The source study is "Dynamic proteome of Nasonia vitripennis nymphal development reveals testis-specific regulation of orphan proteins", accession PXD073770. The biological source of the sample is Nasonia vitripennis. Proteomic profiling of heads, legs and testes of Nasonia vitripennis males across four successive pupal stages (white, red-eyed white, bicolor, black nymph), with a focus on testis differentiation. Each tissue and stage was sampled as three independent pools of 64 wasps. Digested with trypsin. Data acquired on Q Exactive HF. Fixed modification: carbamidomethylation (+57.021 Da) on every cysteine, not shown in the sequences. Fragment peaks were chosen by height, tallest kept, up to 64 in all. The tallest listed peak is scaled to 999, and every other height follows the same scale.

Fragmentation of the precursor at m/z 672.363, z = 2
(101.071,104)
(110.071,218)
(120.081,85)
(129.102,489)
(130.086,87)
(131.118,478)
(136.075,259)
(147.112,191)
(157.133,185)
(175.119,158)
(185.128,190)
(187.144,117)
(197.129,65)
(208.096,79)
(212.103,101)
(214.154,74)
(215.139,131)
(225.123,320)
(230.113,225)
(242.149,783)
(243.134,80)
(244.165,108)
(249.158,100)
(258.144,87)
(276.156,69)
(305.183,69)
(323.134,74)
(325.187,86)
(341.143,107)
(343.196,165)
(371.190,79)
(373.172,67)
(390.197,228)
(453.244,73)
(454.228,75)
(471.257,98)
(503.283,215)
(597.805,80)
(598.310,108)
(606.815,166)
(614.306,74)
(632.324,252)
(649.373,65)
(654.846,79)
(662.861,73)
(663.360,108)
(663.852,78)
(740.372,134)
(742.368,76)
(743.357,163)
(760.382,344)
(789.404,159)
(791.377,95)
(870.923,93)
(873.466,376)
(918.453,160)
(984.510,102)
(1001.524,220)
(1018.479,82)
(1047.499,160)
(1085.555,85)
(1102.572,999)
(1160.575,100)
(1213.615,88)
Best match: IQTQIQELNEK [near certain]
Mods: none | Molecular formula: C57H98N16O21 | Matched intensity: 64% | Bond coverage: 9 of 10 | Order not fixed by the main ion series: I1-Q2
Assigned peaks: y9 (1102.572), b2 (242.149), y1-H2O (129.102), y7 (873.466), y6 (760.382), b2-NH3 (225.123), y5 (632.324), y3 (390.197), internal QT (230.113), y8 (1001.524), y4 (503.283), y1 (147.112), y10-H2O(2+) (606.815), b3 (343.196), y6-NH3 (743.357), internal EL-CO (215.139), prec-H2O(2+) (663.360), Q immonium (101.071), internal QT-H2O (212.103), b4 (471.257), y10-NH3 (1213.615), y2-H2O (258.144), y1-NH3 (130.086), b3-H2O (325.187), y9-NH3 (1085.555), internal EL (243.134), internal IQE (371.190), prec-NH3(2+) (663.852), y6-H2O (742.368), b4-NH3 (454.228), a2 (214.154), b4-H2O (453.244), y2 (276.156), y3-NH3 (373.172)